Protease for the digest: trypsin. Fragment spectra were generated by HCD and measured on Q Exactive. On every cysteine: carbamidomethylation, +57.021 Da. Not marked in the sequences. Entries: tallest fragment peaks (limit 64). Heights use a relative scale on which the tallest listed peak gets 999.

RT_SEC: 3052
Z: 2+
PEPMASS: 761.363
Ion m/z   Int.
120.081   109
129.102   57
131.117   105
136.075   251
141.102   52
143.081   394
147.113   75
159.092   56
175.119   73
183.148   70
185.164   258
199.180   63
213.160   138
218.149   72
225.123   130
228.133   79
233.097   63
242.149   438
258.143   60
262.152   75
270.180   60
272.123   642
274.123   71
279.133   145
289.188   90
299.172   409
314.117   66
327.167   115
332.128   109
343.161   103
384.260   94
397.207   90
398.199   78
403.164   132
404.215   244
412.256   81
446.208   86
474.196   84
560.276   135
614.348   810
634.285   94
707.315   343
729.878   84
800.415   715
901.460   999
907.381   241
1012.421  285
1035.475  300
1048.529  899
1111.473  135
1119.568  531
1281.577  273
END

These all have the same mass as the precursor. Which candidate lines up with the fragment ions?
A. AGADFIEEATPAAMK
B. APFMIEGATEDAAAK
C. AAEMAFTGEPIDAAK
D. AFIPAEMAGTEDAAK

Choose C, AAEMAFTGEPIDAAK. b and y ions that find a matching peak: 1 for A, 3 for B, 13 for C and 4 for D.

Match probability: 99%
What each peak is:
901.460: y9
1048.529: y10
614.348: y6
800.415: y8
272.123: b3
1119.568: y11
143.081: b2
404.215: y4
403.164: b4
332.128: internal-AEM
120.081: Imm-F
289.188: y3
397.207: internal-GEPI
446.208: a5
474.196: b5
147.113: y1
218.149: y2
314.117: internal-AEM-H2O
129.102: y1-H2O